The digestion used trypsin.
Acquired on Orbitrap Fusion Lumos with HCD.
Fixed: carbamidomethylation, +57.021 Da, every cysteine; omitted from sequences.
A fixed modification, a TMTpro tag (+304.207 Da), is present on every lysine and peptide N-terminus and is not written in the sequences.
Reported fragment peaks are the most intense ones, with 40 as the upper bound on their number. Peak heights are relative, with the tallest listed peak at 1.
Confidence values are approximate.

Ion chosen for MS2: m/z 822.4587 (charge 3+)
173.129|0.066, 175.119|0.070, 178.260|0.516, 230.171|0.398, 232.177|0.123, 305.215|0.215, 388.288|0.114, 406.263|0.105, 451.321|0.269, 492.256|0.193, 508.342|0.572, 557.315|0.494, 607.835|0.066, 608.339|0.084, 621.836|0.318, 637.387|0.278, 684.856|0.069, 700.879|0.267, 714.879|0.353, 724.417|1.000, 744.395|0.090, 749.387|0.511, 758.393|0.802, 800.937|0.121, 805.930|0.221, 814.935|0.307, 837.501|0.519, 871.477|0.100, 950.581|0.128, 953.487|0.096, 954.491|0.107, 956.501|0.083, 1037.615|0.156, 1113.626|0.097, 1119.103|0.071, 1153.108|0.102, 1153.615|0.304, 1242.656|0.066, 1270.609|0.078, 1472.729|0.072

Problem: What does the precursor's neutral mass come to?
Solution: It is 2464.354 Da, since (m/z − 1.00728) × 3 gives that value.

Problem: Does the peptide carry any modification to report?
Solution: Modifications to report: none.

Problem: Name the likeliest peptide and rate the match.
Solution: TKCDEWSIISEGK
Confidence: near certain, 99%

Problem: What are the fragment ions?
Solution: 305.215 [tag ion] | 406.263 [b(1)+] | 451.321 [y(1)+] | 508.342 [y(2)+] | 557.315 [b(4)++] | 621.836 [b(5)++] | 637.387 [y(3)+] | 714.879 [b(6)++] | 724.417 [y(4)+] | 749.387 [b(7)-H2O++] | 758.393 [b(7)++] | 805.930 [b(8)-H2O++] | 814.935 [b(8)++] | 837.501 [y(5)+] | 871.477 [b(9)++] | 950.581 [y(6)+] | 1037.615 [y(7)+] | 1113.626 [b(4)+] | 1242.656 [b(5)+]